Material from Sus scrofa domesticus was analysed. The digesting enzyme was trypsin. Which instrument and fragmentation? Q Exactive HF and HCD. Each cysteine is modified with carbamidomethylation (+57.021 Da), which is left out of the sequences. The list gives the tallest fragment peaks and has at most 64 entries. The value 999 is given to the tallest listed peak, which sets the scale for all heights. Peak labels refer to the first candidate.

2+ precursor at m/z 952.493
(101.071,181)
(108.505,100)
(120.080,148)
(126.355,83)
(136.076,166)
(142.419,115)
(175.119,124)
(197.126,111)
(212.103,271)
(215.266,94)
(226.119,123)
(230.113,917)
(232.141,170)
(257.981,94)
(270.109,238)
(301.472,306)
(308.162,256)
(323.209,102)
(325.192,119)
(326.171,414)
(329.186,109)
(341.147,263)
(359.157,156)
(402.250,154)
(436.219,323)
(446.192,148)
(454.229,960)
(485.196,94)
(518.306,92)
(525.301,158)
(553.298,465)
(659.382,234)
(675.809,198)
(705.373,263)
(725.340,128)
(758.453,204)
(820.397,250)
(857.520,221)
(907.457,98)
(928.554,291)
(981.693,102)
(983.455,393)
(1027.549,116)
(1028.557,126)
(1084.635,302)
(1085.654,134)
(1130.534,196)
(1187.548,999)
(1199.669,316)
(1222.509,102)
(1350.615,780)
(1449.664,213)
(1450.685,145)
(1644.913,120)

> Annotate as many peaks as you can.
y1 +R (175.119), y2 +G (232.141), y7 (659.382), y8 +V (758.453), y9 +V (857.520), y10 +A (928.554), y12 +GV (1084.635), y13 +D (1199.669), b4 (359.157), b5 +S (446.192), b3-18 (270.109), b4-18 (341.147)

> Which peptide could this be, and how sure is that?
{"[+42.0106]-ASSASSTADGVAVVGSGLIGR": 0.99}